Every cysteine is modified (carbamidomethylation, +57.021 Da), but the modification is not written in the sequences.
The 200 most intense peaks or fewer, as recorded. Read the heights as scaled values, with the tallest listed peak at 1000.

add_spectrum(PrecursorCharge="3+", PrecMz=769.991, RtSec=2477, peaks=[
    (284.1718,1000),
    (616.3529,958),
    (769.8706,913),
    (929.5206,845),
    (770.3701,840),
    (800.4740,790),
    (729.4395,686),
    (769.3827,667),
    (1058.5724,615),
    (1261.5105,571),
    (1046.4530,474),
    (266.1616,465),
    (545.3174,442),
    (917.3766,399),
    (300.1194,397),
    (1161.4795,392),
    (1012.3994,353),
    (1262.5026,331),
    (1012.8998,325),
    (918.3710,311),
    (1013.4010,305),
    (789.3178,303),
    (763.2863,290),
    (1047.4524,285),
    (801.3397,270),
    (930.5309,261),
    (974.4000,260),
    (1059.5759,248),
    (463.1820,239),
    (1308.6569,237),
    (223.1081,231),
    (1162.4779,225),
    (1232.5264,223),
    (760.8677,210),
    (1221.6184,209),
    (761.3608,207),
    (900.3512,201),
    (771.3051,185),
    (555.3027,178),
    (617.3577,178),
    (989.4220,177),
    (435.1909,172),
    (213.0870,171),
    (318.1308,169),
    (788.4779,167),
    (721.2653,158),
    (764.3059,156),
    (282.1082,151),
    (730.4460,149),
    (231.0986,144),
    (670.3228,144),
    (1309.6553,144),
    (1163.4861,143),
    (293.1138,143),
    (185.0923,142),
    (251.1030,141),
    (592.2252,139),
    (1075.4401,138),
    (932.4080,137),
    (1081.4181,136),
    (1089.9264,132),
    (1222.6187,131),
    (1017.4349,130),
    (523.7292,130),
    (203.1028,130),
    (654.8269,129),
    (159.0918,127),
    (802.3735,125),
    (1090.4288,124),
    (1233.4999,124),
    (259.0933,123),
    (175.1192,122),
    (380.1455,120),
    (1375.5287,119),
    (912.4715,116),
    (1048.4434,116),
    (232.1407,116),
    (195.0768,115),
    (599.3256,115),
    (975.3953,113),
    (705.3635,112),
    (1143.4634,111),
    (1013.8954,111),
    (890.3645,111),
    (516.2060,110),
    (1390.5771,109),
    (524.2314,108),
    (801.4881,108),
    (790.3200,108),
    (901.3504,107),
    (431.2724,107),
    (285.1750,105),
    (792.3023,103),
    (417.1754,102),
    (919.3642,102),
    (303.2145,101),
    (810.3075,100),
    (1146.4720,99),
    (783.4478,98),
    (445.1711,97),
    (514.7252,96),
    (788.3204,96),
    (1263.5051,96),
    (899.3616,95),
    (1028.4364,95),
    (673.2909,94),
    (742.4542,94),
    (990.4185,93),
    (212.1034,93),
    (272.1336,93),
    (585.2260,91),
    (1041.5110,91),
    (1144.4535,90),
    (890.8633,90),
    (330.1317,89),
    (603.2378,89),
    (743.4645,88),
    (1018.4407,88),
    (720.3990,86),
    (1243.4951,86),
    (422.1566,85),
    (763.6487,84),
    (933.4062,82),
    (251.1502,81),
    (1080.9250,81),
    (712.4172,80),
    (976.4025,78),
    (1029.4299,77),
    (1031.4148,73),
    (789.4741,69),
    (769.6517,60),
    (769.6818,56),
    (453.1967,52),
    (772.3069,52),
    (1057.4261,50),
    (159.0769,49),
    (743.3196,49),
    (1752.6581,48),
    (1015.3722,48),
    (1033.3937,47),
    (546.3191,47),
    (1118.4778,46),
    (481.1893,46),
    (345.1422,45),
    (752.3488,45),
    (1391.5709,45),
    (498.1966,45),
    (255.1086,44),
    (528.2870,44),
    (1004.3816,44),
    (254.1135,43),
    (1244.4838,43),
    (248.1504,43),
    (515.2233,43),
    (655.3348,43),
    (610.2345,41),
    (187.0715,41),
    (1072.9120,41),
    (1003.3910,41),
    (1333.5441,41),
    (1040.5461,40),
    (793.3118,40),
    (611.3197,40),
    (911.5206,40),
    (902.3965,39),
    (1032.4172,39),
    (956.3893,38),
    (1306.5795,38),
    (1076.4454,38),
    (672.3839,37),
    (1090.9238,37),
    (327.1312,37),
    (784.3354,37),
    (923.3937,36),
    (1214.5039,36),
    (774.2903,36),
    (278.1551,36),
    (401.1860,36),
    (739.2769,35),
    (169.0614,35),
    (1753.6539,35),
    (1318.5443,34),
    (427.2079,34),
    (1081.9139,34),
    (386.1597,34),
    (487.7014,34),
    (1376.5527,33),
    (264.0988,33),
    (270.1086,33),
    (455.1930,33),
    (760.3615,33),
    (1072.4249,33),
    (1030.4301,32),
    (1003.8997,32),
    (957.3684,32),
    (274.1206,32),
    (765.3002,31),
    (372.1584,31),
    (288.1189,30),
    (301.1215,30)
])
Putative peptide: EDDRSWQGTADGGMMDRDHK selected as M+1 [probable, 90%]
PTMs: none | Theoretical neutral mass: 2305.9440 Da | Bonds covered: 15 of 19 | From protein: Scaffold attachment factor B1 (SAFB, Q15424) | Measured neutral mass: 2306.951 Da (M+1 peak) | Residues the ladder does not order: E1-R4, R17-D18
Annotated peaks:
284.17 y2
555.30 y4
278.16 y4 2+
670.32 y5
401.19 y6 2+
932.41 y7
989.42 y8
1046.45 y9
523.73 y9 2+
1161.48 y10
1232.53 y11
1390.58 y13
516.21 b4
603.24 b5
789.32 b6
917.38 b7
974.40 b8
487.70 b8 2+
1075.44 b9
1146.47 b10
1261.51 b11
1752.66 b16
1012.40 b18 2+
1080.93 b19 2+
266.16 y2-H2O
784.34 y6-NH3
1028.44 y9-H2O
514.73 y9-H2O 2+
1143.46 y10-H2O
1214.50 y11-H2O
498.20 b4-H2O
585.23 b5-H2O
293.11 b5-H2O 2+
386.16 b6-H2O 2+
899.36 b7-H2O
900.35 b7-NH3
956.39 b8-H2O
957.37 b8-NH3
1057.43 b9-H2O
1243.50 b11-H2O
810.31 b15-H2O 2+
1003.39 b18-H2O 2+
1047.45 a9
763.65 prec-H2O 3+
769.65 prec 3+
270.11 int TAD-H2O
288.12 int TAD
345.14 int GTAD
159.09 imm(W)
285.18 y2 isotope
515.22 y9-H2O 2+ isotope
524.23 y9 2+ isotope
790.32 b6 isotope
901.35 b7-NH3 isotope
933.41 y7 isotope
975.40 b8 isotope
976.40 b8 2nd isotope
990.42 y8 isotope
1003.90 b18-H2O 2+ isotope
1012.90 b18 2+ isotope
1013.40 b18 2+ 2nd isotope
1013.90 b18 2+ 3rd isotope
1076.45 b9 isotope
1081.42 b19 2+ isotope
1081.91 b19 2+ 2nd isotope
1162.48 y10 isotope
1163.49 y10 2nd isotope
1391.57 y13 isotope
1753.65 b16 isotope

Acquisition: Sample species: Homo sapiens. Conditions of this sample: material: cell line; strain: OVCAR5. The peptides result from digestion with trypsin. Acquired with HCD fragmentation.